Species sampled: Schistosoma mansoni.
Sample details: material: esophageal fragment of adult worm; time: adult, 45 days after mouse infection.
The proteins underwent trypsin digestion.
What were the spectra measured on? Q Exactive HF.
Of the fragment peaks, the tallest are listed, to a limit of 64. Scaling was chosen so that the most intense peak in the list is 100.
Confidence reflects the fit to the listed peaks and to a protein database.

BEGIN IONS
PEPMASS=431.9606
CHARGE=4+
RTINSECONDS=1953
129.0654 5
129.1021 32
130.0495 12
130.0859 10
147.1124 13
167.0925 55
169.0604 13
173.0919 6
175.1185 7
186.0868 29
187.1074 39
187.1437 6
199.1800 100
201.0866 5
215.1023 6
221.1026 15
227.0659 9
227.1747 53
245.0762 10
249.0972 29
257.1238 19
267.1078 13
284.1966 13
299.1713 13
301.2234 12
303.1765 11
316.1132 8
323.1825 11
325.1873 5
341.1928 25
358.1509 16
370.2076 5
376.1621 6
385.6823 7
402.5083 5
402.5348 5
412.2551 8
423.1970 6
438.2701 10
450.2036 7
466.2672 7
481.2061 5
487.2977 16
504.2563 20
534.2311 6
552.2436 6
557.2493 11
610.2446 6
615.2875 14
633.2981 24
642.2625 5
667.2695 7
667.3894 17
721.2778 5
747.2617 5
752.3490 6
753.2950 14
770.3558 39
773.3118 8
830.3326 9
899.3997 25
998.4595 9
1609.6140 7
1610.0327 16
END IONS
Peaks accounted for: 147.1124 -> y(1) +K, 341.1928 -> y(2) +H[Carbamidomethyl], 504.2563 -> y(3) +Y, 633.2981 -> y(4) +E, 770.3558 -> y(5) +H, 385.6823 -> y(5) 2+, 899.3997 -> y(6) +E, 450.2036 -> y(6) 2+, 998.4595 -> y(7) +V, 557.2493 -> y(8) 2+ +D, 227.1747 -> b(2) +LI, 284.1966 -> b(3) +G, 412.2551 -> b(4) +Q, 129.1021 -> y(1)-H2O, 130.0859 -> y(1)-NH3, 323.1825 -> y(2)-H2O, 615.2875 -> y(4)-H2O, 752.3490 -> y(5)-H2O, 466.2672 -> b(5)-NH3, 199.1800 -> a(2), 173.0919 -> internal AE-CO, 186.0868 -> internal GQ, 187.1074 -> internal DV-CO, 201.0866 -> internal AE, 215.1023 -> internal DV, 227.0659 -> internal ED-H2O, 245.0762 -> internal ED, 249.0972 -> internal EH-H2O, 257.1238 -> internal GQA, 267.1078 -> internal EH, 299.1713 -> internal IGQ, 316.1132 -> internal AED, 358.1509 -> internal YH[Carbamidomethyl], 370.2076 -> internal IGQA, 481.2061 -> internal DVEH
Sequence: LIGQAEDVEHEYH[Carbamidomethyl]K, probability 90%
PTMs: carbamidomethylation on H13
Formula: C75H113N21O26
Share of listed intensity explained: 68%
Bonds covered: 11 of 13